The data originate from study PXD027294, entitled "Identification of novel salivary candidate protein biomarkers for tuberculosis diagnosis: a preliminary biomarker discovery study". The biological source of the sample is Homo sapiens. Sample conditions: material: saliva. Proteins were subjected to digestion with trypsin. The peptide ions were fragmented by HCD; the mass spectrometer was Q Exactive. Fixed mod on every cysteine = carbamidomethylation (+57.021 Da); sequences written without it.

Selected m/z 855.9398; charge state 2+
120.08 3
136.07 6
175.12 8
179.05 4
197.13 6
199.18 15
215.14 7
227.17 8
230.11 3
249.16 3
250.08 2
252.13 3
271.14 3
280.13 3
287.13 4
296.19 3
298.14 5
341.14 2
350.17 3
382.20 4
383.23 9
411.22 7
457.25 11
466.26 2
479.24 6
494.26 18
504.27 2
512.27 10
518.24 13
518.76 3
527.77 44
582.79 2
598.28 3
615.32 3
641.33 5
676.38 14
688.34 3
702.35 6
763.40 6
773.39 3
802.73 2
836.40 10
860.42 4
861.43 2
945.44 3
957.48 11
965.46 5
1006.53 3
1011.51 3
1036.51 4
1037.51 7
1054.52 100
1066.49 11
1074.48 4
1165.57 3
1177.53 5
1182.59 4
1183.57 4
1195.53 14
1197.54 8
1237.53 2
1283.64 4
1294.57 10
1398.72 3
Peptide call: QSVLTQPPSASGTPGQR
Certainty: 0.99
PTMs: none | Chemical formula: C71H119N23O26 | Cleavages seen: 10 of 16 | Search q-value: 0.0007 | Specificity: one end was not made by the enzyme | Order not shown by the fragments: Q1-L4, G12-T13, P14-Q16
Fragment assignments: y(1) 175.12, y(4) 457.25, y(6) 615.32, y(7) 702.35, y(8) 773.39, y(9) 860.42, y(10) 957.48, y(10)(2+) 479.24, y(11) 1054.52, y(11)(2+) 527.77, y(12) 1182.59, y(13) 1283.64, y(11)-H2O 1036.51, y(11)-NH3 1037.51, y(11)-H2O(2+) 518.76, y(12)-NH3 1165.57, y(12)-H2O(2+) 582.79, b(3)-NH3 298.14, b(4)-NH3 411.22, b(5)-NH3 512.27, LT-H2O internal 197.13, LT internal 215.14, TQ internal 230.11